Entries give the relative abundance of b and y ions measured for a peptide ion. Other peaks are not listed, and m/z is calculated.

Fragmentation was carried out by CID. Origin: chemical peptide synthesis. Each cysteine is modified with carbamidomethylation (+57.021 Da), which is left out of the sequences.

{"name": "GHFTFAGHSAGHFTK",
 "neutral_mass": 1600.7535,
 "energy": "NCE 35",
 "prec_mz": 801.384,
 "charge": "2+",
 "ions": {"941.459": [100, "y9"], "704.344": [89, "y13 2+"], "1012.496": [85, "y10"], "1260.612": [72, "y12"], "728.331": [57, "b14 2+"], "661.309": [53, "b6"], "747.378": [53, "y7"], "1159.564": [53, "y11"], "1013.459": [42, "b10"], "884.437": [41, "y8"], "1407.680": [38, "y13"], "942.422": [36, "b9"], "1207.539": [34, "b12"], "677.807": [32, "b13 2+"], "855.390": [32, "b8"], "590.272": [30, "b5"], "342.156": [28, "b3"], "660.346": [28, "y6"], "589.309": [24, "y5"], "604.273": [22, "b12 2+"], "718.331": [22, "b7"], "1354.608": [19, "b13"], "395.229": [17, "y3"], "1070.480": [17, "b11"], "443.204": [14, "b4"], "532.288": [9, "y4"], "772.873": [8, "y14 2+"], "630.810": [7, "y12 2+"], "580.286": [4, "y11 2+"], "248.160": [3, "y2"], "374.193": [1, "y7 2+"], "506.752": [1, "y10 2+"], "1455.655": [1, "b14"]}}

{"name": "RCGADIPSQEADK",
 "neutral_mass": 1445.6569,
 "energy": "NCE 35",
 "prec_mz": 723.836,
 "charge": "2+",
 "ions": {"560.225": [100, "b5"], "673.309": [72, "b6"], "887.447": [57, "y8"], "774.363": [55, "y7"], "1300.559": [26, "b12"], "1114.495": [21, "b10"], "1185.532": [16, "b11"], "985.452": [14, "b9"], "333.177": [8, "y3"], "462.219": [7, "y4"], "857.393": [7, "b8"], "677.310": [6, "y6"], "262.140": [5, "y2"], "444.227": [5, "y8 2+"], "557.751": [4, "b10 2+"], "445.198": [3, "b4"], "590.278": [3, "y5"], "770.361": [3, "b7"], "501.741": [2, "y9 2+"], "537.259": [2, "y10 2+"], "645.785": [2, "y12 2+"], "1002.474": [2, "y9"], "1130.532": [2, "y11"], "1290.563": [2, "y12"], "650.783": [1, "b12 2+"]}}

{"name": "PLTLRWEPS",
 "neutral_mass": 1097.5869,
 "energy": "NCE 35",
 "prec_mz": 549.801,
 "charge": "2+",
 "ions": {"896.499": [100, "b7"], "888.457": [50, "y7"], "203.103": [32, "y2"], "497.279": [31, "b8 2+"], "448.753": [17, "b7 2+"], "211.144": [10, "b2"], "581.377": [8, "b5"], "787.410": [8, "y6"], "674.326": [7, "y5"], "767.456": [6, "b6"], "312.192": [5, "b3"], "1001.541": [5, "y8"], "425.276": [2, "b4"], "384.232": [1, "b6 2+"], "518.225": [1, "y4"]}}

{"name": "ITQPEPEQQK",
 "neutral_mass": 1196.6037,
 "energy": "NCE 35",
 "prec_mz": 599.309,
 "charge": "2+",
 "ions": {"855.421": [100, "y7"], "492.243": [24, "y8 2+"], "629.325": [16, "y5"], "343.198": [7, "b3"], "569.293": [7, "b5"], "542.767": [6, "y9 2+"], "983.479": [3, "y8"], "215.139": [2, "b2"], "275.171": [2, "y2"], "403.230": [2, "y3"], "428.214": [2, "y7 2+"], "1051.505": [2, "b9"], "758.368": [1, "y6"], "795.388": [1, "b7"], "923.447": [1, "b8"]}}

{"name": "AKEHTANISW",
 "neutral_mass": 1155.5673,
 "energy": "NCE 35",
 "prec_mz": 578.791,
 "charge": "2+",
 "ions": {"476.746": [100, "b9 2+"], "865.453": [67, "b8"], "292.129": [59, "y2"], "952.485": [45, "b9"], "205.097": [24, "y1"], "466.241": [20, "b4"], "433.230": [15, "b8 2+"], "567.289": [14, "b5"], "752.369": [12, "b7"], "543.272": [11, "y9 2+"], "638.326": [10, "b6"], "691.341": [10, "y6"], "200.139": [6, "b2"], "284.148": [5, "b5 2+"], "329.182": [5, "b3"], "519.256": [5, "y4"], "828.400": [5, "y7"], "405.213": [4, "y3"], "414.704": [4, "y7 2+"], "957.442": [4, "y8"], "376.688": [3, "b7 2+"], "479.225": [3, "y8 2+"], "590.293": [3, "y5"], "319.666": [2, "b6 2+"]}}

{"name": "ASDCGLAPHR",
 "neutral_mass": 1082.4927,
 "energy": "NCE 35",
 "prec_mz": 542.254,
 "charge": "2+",
 "ions": {"409.231": [100, "y3"], "480.268": [55, "y4"], "675.277": [29, "b7"], "405.706": [28, "y7 2+"], "650.373": [25, "y6"], "463.219": [24, "y8 2+"], "604.240": [17, "b6"], "506.735": [13, "y9 2+"], "909.388": [11, "b9"], "593.352": [9, "y5"], "810.404": [8, "y7"], "175.119": [6, "y1"], "434.134": [5, "b4"], "925.431": [5, "y8"], "491.155": [4, "b5"], "312.178": [3, "y2"], "274.103": [2, "b3"], "772.329": [2, "b8"]}}

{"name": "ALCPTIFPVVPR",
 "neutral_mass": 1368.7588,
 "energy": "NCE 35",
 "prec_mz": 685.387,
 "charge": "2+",
 "ions": {"593.326": [100, "y10 2+"], "1025.614": [88, "y9"], "714.430": [50, "y6"], "345.159": [33, "b3"], "656.344": [33, "b6"], "567.361": [32, "y5"], "803.412": [22, "b7"], "1098.602": [14, "b10"], "272.172": [11, "y2"], "827.514": [9, "y7"], "543.260": [8, "b5"], "513.311": [7, "y9 2+"], "371.240": [4, "y3"], "999.533": [4, "b9"], "649.868": [3, "y11 2+"], "928.561": [3, "y8"], "1185.645": [2, "y10"], "470.309": [1, "y4"]}}